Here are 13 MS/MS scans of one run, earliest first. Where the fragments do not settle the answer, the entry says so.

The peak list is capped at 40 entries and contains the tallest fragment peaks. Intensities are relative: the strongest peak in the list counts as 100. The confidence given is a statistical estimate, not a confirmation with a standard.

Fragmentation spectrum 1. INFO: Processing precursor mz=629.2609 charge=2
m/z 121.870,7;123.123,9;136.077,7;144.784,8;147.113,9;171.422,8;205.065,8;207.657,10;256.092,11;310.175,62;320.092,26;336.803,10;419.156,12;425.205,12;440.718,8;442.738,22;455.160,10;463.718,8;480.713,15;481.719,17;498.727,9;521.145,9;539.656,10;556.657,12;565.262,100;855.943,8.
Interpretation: none found

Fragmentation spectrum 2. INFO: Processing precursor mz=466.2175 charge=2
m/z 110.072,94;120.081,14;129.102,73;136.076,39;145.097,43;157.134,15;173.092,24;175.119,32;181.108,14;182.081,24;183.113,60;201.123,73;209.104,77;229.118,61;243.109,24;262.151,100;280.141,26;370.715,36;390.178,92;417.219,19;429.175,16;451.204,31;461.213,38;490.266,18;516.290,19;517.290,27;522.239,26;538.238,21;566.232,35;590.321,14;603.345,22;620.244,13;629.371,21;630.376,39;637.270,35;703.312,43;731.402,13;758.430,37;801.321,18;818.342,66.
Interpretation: unidentified

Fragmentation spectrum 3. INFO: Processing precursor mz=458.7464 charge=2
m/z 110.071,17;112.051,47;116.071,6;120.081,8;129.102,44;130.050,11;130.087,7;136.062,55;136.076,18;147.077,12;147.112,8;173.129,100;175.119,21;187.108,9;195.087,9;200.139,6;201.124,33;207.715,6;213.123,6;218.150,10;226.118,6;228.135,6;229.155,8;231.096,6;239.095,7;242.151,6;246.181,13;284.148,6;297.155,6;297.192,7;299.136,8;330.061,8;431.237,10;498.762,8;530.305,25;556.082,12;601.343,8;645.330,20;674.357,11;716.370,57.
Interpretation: SLADVQQR
How sure: fairly high, 90%
Alternative assignments: none found
Annotated peaks: 173.129 [a_2+], 716.370 [y_6+], 201.124 [b_2+], 530.305 [y_4+], 175.119 [y_1+], 645.330 [y_5+], 431.237 [y_3+]

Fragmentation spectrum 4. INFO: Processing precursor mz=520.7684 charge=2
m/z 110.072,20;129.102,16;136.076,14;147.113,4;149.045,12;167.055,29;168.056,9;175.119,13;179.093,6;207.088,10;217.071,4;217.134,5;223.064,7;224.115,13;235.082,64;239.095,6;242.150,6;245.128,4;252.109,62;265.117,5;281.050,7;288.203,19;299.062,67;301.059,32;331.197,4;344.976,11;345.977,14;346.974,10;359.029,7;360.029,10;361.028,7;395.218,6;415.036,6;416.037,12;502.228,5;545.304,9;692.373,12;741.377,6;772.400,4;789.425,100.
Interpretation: NHPFAGEIR
How sure: fairly high, 90%
Alternative assignments: none found
Annotated peaks: 789.425 [y_7+], 235.082 [b_2-NH3+], 252.109 [b_2+], 110.072 [imm H], 288.203 [y_2+], 224.115 [a_2+], 175.119 [y_1+], 692.373 [y_6+], 545.304 [y_5+], 395.218 [y_7++], 217.134 [int PF-CO], 502.228 [int PFAGE], 245.128 [int PF], 772.400 [y_7-NH3+]

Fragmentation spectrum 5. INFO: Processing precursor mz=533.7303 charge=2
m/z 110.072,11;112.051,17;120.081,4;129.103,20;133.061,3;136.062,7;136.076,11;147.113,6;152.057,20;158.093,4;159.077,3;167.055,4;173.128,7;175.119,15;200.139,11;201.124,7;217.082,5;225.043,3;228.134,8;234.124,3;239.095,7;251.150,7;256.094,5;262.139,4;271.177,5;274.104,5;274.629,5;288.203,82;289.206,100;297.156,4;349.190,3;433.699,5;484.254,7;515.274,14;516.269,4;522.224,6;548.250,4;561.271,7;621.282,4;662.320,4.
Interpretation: no peptide assigned

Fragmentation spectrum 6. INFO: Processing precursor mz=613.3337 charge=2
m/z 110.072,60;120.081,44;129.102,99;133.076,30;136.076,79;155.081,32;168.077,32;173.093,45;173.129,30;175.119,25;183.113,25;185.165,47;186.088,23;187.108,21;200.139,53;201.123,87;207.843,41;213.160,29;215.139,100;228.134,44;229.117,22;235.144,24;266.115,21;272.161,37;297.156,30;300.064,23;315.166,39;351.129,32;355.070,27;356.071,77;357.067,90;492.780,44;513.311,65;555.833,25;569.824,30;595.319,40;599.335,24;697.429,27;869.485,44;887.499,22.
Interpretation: VEQGDALGAPIR
How sure: fairly high, 85%
Alternative assignments: none of these (very low, 15%)
Annotated peaks: 201.123 [a_2+], 513.311 [y_5+], 869.485 [y_9+], 697.429 [y_7+], 175.119 [y_1+], 229.117 [b_2+]

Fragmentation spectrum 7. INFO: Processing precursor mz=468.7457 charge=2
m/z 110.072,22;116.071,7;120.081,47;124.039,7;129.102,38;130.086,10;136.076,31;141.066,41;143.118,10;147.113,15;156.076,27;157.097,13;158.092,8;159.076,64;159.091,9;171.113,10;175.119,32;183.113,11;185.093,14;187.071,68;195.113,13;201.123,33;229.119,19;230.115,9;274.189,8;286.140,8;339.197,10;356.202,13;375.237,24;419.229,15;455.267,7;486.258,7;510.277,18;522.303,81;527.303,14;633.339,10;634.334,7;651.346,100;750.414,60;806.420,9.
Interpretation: GEVEFTVR
How sure: fairly high, 95%
Alternative assignments: none found
Annotated peaks: 651.346 [y_5+], 522.303 [y_4+], 187.071 [b_2+], 159.076 [a_2+], 750.414 [y_6+], 120.081 [imm F], 201.123 [int TV], 175.119 [y_1+], 375.237 [y_3+], 229.119 [int EV], 183.113 [int TV-H2O], 633.339 [y_5-H2O+], 274.189 [y_2+], 158.092 [y_1-NH3+], 286.140 [b_3+]

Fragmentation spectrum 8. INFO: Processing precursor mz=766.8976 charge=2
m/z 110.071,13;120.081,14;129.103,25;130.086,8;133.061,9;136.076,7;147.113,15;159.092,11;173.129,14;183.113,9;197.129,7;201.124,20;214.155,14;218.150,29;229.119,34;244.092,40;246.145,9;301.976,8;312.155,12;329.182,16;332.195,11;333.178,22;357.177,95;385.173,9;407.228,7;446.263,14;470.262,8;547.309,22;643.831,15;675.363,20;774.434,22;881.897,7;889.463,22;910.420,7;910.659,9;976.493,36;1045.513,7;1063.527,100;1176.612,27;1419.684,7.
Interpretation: no reliable match

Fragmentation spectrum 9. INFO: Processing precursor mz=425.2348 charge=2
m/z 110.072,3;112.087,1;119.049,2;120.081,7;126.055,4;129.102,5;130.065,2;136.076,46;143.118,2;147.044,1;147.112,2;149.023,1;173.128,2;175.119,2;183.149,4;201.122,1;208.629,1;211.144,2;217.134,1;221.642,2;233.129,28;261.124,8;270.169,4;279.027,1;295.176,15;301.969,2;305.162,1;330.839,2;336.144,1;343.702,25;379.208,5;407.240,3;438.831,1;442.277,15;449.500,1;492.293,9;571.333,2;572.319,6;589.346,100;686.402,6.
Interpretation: not identified

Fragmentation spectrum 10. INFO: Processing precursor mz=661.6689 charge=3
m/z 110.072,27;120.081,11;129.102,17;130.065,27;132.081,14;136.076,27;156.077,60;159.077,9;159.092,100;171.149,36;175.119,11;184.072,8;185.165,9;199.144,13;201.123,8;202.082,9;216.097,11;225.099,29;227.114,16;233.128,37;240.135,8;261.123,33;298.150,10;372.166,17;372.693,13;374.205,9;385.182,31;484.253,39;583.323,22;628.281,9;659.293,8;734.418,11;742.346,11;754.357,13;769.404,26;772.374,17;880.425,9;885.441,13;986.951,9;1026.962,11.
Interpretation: unassigned

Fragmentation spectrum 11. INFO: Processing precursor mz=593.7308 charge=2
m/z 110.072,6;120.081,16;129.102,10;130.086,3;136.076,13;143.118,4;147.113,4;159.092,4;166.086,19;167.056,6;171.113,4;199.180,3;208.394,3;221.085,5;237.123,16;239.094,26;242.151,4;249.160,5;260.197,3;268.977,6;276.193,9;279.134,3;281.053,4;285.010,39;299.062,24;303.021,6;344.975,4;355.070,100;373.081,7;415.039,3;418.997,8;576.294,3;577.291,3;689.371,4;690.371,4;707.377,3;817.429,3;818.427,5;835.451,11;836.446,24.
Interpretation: unknown

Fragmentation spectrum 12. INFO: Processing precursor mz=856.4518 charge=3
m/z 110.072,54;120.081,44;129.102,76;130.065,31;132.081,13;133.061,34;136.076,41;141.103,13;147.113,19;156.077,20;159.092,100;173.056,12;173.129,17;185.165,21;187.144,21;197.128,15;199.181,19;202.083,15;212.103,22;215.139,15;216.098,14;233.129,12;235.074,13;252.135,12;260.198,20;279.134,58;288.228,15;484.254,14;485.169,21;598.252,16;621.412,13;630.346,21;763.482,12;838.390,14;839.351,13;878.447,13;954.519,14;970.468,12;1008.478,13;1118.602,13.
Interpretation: no peptide assigned

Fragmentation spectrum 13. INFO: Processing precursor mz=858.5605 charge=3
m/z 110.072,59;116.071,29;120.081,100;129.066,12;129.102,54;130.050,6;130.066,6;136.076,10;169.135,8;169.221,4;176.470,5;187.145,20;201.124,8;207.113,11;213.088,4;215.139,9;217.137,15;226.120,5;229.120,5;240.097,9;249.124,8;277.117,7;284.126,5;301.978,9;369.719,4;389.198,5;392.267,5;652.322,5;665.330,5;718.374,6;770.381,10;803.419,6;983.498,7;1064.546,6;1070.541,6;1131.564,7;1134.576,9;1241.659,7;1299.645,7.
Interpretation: not identified

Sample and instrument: Protease used: trypsin. Instrument and fragmentation method: Q Exactive, HCD.